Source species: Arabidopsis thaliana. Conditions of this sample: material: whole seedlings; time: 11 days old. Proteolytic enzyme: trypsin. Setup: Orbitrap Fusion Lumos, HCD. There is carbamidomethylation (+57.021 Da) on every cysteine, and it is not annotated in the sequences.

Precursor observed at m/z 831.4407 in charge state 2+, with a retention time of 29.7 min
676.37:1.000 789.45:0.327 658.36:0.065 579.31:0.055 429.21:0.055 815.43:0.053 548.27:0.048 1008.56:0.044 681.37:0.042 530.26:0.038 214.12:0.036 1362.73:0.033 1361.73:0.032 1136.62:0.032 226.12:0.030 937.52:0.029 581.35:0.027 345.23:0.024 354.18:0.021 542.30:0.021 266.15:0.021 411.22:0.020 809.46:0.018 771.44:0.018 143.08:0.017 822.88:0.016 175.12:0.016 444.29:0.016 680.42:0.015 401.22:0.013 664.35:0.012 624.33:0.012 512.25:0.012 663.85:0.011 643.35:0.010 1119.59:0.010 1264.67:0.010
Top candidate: [Carbamyl]-VASPQQAQEVHVAVR (confidence 90%)
Formula: C70H116N24O23
Precursor mass error: +1.4 ppm
Share of listed intensity explained: 18%
Cleavages seen: 13 of 14
Protein match: Triosephosphate isomerase, chloroplastic (TIM, Q9SKP6)
Residues: 235-249
Order not shown by the fragments: A13-V14
Marked peaks: 175.12 [y1 +R], 345.23 [y3 +AV], 444.29 [y4 +V], 581.35 [y5 +H], 680.42 [y6 +V], 809.46 [y7 +E], 937.52 [y8 +Q], 1008.56 [y9 +A], 1136.62 [y10 +Q], 1264.67 [y11 +Q], 1361.73 [y12 +P], 681.37 [y12(2+)], 143.08 [b1 +[Carbamyl]-V], 214.12 [b2 +A], 1119.59 [y10-NH3], 624.33 [y11-NH3(2+)], 1362.73 [y12+i]